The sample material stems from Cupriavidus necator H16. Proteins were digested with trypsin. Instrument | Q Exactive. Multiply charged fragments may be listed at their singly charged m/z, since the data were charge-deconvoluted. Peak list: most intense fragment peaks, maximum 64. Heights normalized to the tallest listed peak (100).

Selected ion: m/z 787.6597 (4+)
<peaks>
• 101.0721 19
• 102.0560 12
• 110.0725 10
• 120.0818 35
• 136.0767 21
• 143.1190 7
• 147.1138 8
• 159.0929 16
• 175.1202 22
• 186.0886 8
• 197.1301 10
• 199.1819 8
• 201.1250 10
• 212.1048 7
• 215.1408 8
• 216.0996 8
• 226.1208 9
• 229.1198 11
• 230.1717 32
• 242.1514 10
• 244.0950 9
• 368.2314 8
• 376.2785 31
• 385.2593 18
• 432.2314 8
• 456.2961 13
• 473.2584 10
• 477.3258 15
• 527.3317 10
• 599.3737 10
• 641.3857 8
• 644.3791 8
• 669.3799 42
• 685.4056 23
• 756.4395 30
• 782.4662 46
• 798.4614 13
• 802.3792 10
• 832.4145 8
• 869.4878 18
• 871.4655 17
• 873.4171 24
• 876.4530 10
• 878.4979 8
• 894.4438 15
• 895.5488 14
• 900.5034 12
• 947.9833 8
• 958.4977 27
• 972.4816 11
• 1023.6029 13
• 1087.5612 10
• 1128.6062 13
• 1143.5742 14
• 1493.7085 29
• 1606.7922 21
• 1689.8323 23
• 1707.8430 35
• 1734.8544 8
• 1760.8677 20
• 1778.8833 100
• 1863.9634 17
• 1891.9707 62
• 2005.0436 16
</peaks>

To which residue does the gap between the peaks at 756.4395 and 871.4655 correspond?
The step is 115.0260; aspartate (D) has residue mass 115.0269 and matches it.

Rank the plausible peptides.
(tmt)-SDLSFDEARNEITALLGQSDAGTAAPLR (almost certain, 99%)

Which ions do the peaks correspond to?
[(101.0721, "Imm-Q"), (102.0560, "Imm-E"), (120.0818, "Imm-F"), (175.1202, "y1"), (186.0886, "internal-GQ"), (197.1301, "internal-IT-H2O"), (201.1250, "internal-LS"), (215.1408, "internal-IT"), (216.0996, "internal-QS"), (229.1198, "internal-DL"), (230.1717, "cleaved tag"), (244.0950, "internal-NE"), (368.2314, "y3-NH3"), (385.2593, "y3"), (432.2314, "b2"), (456.2961, "y4"), (527.3317, "y5"), (685.4056, "y7"), (756.4395, "y8"), (871.4655, "y9"), (894.4438, "b6"), (958.4977, "y10"), (1143.5742, "y12"), (1493.7085, "b11"), (1606.7922, "b12"), (1689.8323, "b13-H2O"), (1707.8430, "b13"), (1760.8677, "b14-H2O"), (1778.8833, "b14"), (1863.9634, "a15"), (1891.9707, "b15"), (2005.0436, "b16")]

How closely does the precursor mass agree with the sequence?
theoretical_mz=787.6584; error=+1.6 ppm.